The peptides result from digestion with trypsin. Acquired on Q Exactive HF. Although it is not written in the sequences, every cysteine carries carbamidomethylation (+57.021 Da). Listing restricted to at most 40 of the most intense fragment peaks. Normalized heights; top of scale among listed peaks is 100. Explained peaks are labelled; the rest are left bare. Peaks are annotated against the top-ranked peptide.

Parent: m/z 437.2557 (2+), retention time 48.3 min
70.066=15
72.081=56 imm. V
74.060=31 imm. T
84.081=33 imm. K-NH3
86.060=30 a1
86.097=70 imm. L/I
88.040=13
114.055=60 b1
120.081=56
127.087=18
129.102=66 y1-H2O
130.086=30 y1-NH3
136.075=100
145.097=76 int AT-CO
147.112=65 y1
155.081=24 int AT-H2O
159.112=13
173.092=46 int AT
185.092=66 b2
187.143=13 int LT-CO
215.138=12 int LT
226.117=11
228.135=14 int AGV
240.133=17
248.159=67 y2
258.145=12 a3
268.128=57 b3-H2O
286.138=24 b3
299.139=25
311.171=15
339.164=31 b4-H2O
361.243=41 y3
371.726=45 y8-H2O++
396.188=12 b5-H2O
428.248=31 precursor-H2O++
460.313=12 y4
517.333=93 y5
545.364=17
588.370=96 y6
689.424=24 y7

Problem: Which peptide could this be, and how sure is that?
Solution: (+42.01)-AATAGVLTK (confident)

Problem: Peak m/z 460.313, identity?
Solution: At m/z 460.313 the ion is y4, which denotes the last 4 residues (VLTK), charge 1+.

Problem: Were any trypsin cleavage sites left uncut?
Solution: Missed cleavages: none.

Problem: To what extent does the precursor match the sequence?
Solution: Referenced to the computed m/z of 437.2556, the error is +0.1 ppm.